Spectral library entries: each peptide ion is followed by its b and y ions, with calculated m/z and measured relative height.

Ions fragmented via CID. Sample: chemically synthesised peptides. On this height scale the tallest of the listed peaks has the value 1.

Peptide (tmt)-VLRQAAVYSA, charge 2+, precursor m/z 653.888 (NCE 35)
329.2386 0.050 [b1] | 340.1503 0.040 [y3] | 399.2634 0.050 [b5(2+)] |
434.7820 0.220 [b6(2+)] | 439.2187 0.020 [y4] | 442.3227 0.040 [b2] |
484.3161 0.540 [b7(2+)] | 489.7720 0.010 [y9(2+)] | 510.2558 0.020 [y5] |
565.8478 0.890 [b8(2+)] | 581.2930 0.120 [y6] | 598.4238 0.100 [b3] |
609.3638 1.000 [b9(2+)] | 709.3515 0.050 [y7] | 726.4824 0.020 [b4] |
797.5195 0.050 [b5] | 865.4526 0.080 [y8] | 868.5566 0.130 [b6] |
967.6250 0.330 [b7] | 978.5367 0.100 [y9] | 1130.6884 0.100 [b8]

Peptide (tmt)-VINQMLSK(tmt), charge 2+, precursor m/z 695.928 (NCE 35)
329.2386 0.704 [b1] | 376.2757 0.407 [y1] | 442.3227 0.444 [b2] |
463.3078 0.629 [y2] | 556.3656 0.333 [b3] | 576.3918 0.481 [y3] |
684.4242 0.296 [b4] | 707.4323 0.444 [y4] | 815.4647 0.444 [b5] |
835.4909 0.222 [y5] | 928.5488 0.407 [b6] | 949.5338 0.852 [y6] |
1015.5807 0.222 [b7] | 1062.6179 1.000 [y7]

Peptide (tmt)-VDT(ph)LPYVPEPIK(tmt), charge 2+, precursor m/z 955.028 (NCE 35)
329.2386 0.040 [b1] | 376.2757 0.230 [y1] | 444.2656 0.250 [b2] |
456.2918 0.020 [y6(2+)] | 489.3598 0.050 [y2] | 537.8235 0.010 [y7(2+)] |
586.4125 0.420 [y3] | 625.2796 0.020 [b3] | 715.4551 0.020 [y4] |
733.3989 0.030 [y10(2+)] | 738.3636 0.090 [b4] | 790.9124 0.020 [y11(2+)] |
812.5079 1.000 [y5] | 835.4164 0.020 [b5] | 911.5764 0.220 [y6] |
998.4797 0.090 [b6] | 1074.6396 0.050 [y7] | 1097.5481 0.450 [b7] |
1171.6924 0.970 [y8] | 1284.7765 0.420 [y9] | 1323.6436 0.120 [b9] |
1465.7905 0.050 [y10] | 1533.7803 0.040 [b11] | 1580.8174 0.020 [y11]

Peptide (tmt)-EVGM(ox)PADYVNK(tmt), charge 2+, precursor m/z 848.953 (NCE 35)
359.2128 0.140 [b1] | 376.2757 0.180 [y1] | 458.2812 0.130 [b2] |
490.3187 0.170 [y2] | 515.3027 0.130 [b3] | 518.2872 0.030 [y7(2+)] |
589.3871 0.090 [y3] | 620.3157 0.020 [y9(2+)] | 662.3381 0.260 [b4] |
669.8499 0.040 [y10(2+)] | 752.4504 1.000 [y4] | 759.3909 0.070 [b5] |
830.4280 0.550 [b6] | 867.4774 0.100 [y5] | 938.5145 0.020 [y6] |
945.4549 0.400 [b7] | 1035.5673 0.530 [y7] | 1108.5182 0.070 [b8] |
1182.6027 0.040 [y8] | 1207.5867 0.080 [b9] | 1239.6241 0.050 [y9] |
1321.6295 0.060 [b10] | 1338.6925 0.060 [y10]

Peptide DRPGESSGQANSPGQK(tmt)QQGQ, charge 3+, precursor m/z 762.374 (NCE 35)
272.1353 0.045 [b2] | 332.1565 0.045 [y3] | 457.7018 0.045 [b9(2+)] |
460.2150 0.068 [y4] | 473.2694 0.068 [y6(2+)] | 493.2203 0.045 [b10(2+)] |
550.2418 1.000 [b11(2+)] | 555.2521 0.091 [b5] | 593.8225 0.636 [y9(2+)] |
642.2842 0.318 [b6] | 650.8440 0.250 [y10(2+)] | 670.7949 0.068 [b14(2+)] |
686.3625 0.250 [y11(2+)] | 729.3162 0.523 [b7] | 734.8242 0.227 [b15(2+)] |
750.3918 0.545 [y12(2+)] | 786.3376 0.023 [b8] | 817.4730 0.136 [y5] |
865.9346 0.045 [y15(2+)] | 913.4531 0.500 [b16(2+)] | 914.3962 0.205 [b9] |
945.5315 0.023 [y6] | 958.9666 0.045 [y17(2+)] | 977.4824 0.364 [b17(2+)] |
985.4333 0.227 [b10] | 1002.5530 0.068 [y7] | 1007.4930 0.432 [y18(2+)] |
1041.5117 0.318 [b18(2+)] | 1070.0225 0.182 [b19(2+)] | 1099.4763 0.523 [b11] |
1186.5083 0.295 [b12]

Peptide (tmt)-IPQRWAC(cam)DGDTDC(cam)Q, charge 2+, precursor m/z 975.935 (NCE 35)
307.1071 0.010 [y2] | 343.2543 0.170 [b1] | 523.1817 0.010 [y4] |
568.3656 0.020 [b3] | 571.3105 0.020 [b7(2+)] | 628.8240 0.540 [b8(2+)] |
657.3347 0.020 [b9(2+)] | 695.2301 0.060 [y6] | 714.8482 0.610 [b10(2+)] |
724.4667 0.040 [b4] | 756.2855 0.010 [y12(2+)] | 765.3721 0.040 [b11(2+)] |
804.8120 0.100 [y13(2+)] | 810.2570 0.010 [y7] | 822.8855 1.000 [b12(2+)] |
902.9009 0.150 [b13(2+)] | 910.5460 0.030 [b5] | 981.5831 0.020 [b6] |
1041.3248 0.010 [y9] | 1141.6138 0.010 [b7] | 1256.6407 0.290 [b8] |
1383.5052 0.020 [y11] | 1428.6892 0.040 [b10] | 1529.7368 0.010 [b11] |
1608.6166 0.380 [y13] | 1644.7638 0.020 [b12]

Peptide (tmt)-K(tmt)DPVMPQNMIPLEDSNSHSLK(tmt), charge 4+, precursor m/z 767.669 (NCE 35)
294.2177 0.030 [b1(2+)] | 351.7312 1.000 [b2(2+)] | 357.2290 0.060 [y4(2+)] |
372.8664 0.020 [y8(3+)] | 376.2757 0.210 [y1] | 400.2575 0.040 [b3(2+)] |
415.8806 0.010 [y9(3+)] | 449.7917 0.190 [b4(2+)] | 457.7665 0.030 [y6(2+)] |
485.9262 0.020 [y11(3+)] | 489.3598 0.160 [y2] | 501.2825 0.190 [y7(2+)] |
515.3120 0.370 [b5(2+)] | 523.6209 0.040 [y12(3+)] | 558.7960 0.070 [y8(2+)] |
563.8384 0.150 [b6(2+)] | 567.3011 0.040 [y13(3+)] | 576.3918 0.300 [y3] |
587.4281 0.030 [b1] | 605.3154 0.080 [y14(3+)] | 623.3173 0.060 [y9(2+)] |
627.8677 0.080 [b7(2+)] | 679.8593 0.190 [y10(2+)] | 684.8891 0.320 [b8(2+)] |
702.4550 0.210 [b2] | 713.4507 0.500 [y4] | 724.0327 0.110 [y17(3+)] |
728.3857 0.820 [y11(2+)] | 750.4094 0.440 [b9(2+)] | 757.0555 0.060 [y18(3+)] |
784.9277 0.080 [y12(2+)] | 789.4064 0.050 [y19(3+)] | 799.5078 0.060 [b3] |
800.4828 0.090 [y5] | 806.9514 0.690 [b10(2+)] | 827.7487 0.050 [y20(3+)] |
831.4274 0.110 [b18(3+)] | 850.4479 0.050 [y13(2+)] | 855.4778 0.510 [b11(2+)] |
860.4381 0.180 [b19(3+)] | 898.1328 0.160 [b20(3+)] | 898.5762 0.170 [b4] |
907.4694 0.120 [y14(2+)] | 912.0198 0.050 [b12(2+)] | 914.5257 0.060 [y6] |
971.4987 0.150 [y15(2+)] | 976.5411 0.070 [b13(2+)] | 1001.5577 0.100 [y7] |
1020.0251 0.280 [y16(2+)] | 1029.6167 0.250 [b5] | 1034.0546 0.190 [b14(2+)] |
1077.5706 0.030 [b15(2+)] | 1085.5453 0.070 [y17(2+)] | 1116.5847 0.040 [y8] |
1126.6694 0.020 [b6] | 1134.5920 0.020 [b16(2+)] | 1135.0796 0.030 [y18(2+)] |
1178.1080 0.030 [b17(2+)] | 1183.6060 0.540 [y19(2+)] | 1241.1194 0.010 [y20(2+)] |
1245.6273 0.020 [y9] | 1246.6376 0.020 [b18(2+)] | 1455.7640 0.180 [y11] |
1499.8115 0.010 [b9] | 1568.8481 0.010 [y12] | 1612.8955 0.030 [b10]

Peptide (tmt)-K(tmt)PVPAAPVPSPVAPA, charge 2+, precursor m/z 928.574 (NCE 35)
454.2660 0.080 [y5] | 560.3682 0.040 [b7(2+)] | 587.4281 0.100 [b1] |
609.9023 0.420 [b8(2+)] | 638.3508 0.170 [y7] | 701.9448 0.230 [b10(2+)] |
737.4192 0.010 [y8] | 783.5493 0.110 [b3] | 800.0054 0.370 [b12(2+)] |
834.4720 0.070 [y9] | 835.5239 1.000 [b13(2+)] | 905.5091 0.020 [y10] |
951.6392 0.060 [b5] | 1022.6763 0.210 [b6] | 1073.5990 0.030 [y12] |
1218.7975 0.460 [b8] | 1402.8822 0.050 [b10]